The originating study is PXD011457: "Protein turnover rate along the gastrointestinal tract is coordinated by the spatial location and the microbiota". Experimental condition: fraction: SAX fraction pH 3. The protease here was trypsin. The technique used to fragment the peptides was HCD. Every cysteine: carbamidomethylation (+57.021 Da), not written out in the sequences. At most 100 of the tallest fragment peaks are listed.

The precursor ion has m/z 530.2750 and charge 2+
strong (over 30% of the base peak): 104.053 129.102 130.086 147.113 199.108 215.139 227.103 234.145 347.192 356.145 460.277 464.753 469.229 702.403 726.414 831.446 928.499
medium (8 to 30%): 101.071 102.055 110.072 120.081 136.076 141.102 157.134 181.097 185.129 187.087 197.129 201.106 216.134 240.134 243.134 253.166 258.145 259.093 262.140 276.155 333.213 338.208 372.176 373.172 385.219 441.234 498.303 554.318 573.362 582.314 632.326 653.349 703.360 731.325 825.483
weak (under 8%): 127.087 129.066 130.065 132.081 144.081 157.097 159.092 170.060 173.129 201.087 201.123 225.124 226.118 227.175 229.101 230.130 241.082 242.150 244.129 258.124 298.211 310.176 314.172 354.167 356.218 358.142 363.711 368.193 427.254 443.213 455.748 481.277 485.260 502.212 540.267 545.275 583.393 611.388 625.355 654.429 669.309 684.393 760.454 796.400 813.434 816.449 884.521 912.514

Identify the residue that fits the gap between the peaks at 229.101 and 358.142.
The match is glutamate (E): gap 129.041, residue mass 129.043.

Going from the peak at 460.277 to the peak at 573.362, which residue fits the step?
Delta = 113.085; match: leucine or isoleucine (L/I) (residue mass 113.084).

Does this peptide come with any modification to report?
No, none.

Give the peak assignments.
{"y1": 147.113, "y2": 276.155, "y3": 347.192, "y4": 460.277, "y5": 573.362, "y6": 702.403, "y7": 831.446, "y8": 928.499, "y8++": 464.753, "b2": 229.101, "b3": 358.142, "y1-H2O": 129.102, "y1-NH3": 130.086, "y2-H2O": 258.145, "y6-H2O": 684.393, "y7-H2O": 813.434, "y8-H2O++": 455.748, "a2": 201.106, "int(ILA)": 298.211, "int(LAE)": 314.172, "int(EIL-H2O)": 338.208, "int(EEI-H2O)": 354.167, "int(PEE)": 356.145, "int(EIL)": 356.218, "int(EEI)": 372.176, "int(EILA)": 427.254, "int(PEEI)": 469.229, "int(EEIL)": 485.260, "int(PEEIL)": 582.314, "int(PEEILA)": 653.349, "imm(E)": 102.055, "imm(M)": 104.053}

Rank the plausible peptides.
MPEEILAEK
Match confidence: high